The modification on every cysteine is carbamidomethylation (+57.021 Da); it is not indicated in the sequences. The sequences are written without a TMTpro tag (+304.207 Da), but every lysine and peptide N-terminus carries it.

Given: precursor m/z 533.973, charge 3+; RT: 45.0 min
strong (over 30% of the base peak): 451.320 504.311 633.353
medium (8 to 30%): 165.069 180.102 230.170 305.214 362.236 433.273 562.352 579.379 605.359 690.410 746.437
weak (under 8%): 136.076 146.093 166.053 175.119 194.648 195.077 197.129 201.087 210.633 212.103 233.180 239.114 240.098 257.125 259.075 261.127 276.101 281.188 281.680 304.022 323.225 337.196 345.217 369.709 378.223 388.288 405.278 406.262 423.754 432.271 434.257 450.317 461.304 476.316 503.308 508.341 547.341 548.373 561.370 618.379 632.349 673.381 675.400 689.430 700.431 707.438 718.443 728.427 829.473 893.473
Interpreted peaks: 201.087 internal AE | 257.125 internal QQ | 261.127 internal LM(ox) | 276.101 internal M(ox)Q | 281.680 y(2)-NH3++ | 305.214 whole tag | 362.236 b(1) | 405.278 a(2) | 433.273 b(2) | 451.320 y(1) | 476.316 a(3) | 504.311 b(3) | 561.370 y(2)-H2O | 562.352 y(2)-NH3 | 579.379 y(2) | 605.359 a(4) | 633.353 b(4) | 689.430 y(3)-H2O | 690.410 y(3)-NH3 | 707.438 y(3) | 718.443 a(5) | 728.427 b(5)-H2O | 746.437 b(5) | 829.473 b(6)-CH4SO | 893.473 b(6)
Peptide call: GAAELM(ox)QQK [99%]
Modified residues: oxidation on M6; Chemical formula: C56[13C]14H120N14[15N]4O21S; Theoretical neutral mass: 1598.8947 Da; Cleavages seen: 8 of 8; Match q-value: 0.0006; Observed mass: 1598.897 Da; Residues whose order the peaks leave open: none

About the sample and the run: organism=Rattus norvegicus. Experimental condition: strain: Wistar (RjHan:WI), male; material: liver; fraction: 1. Digestion: trypsin. The fragmentation method was HCD, and the measurements were made on Q Exactive HF.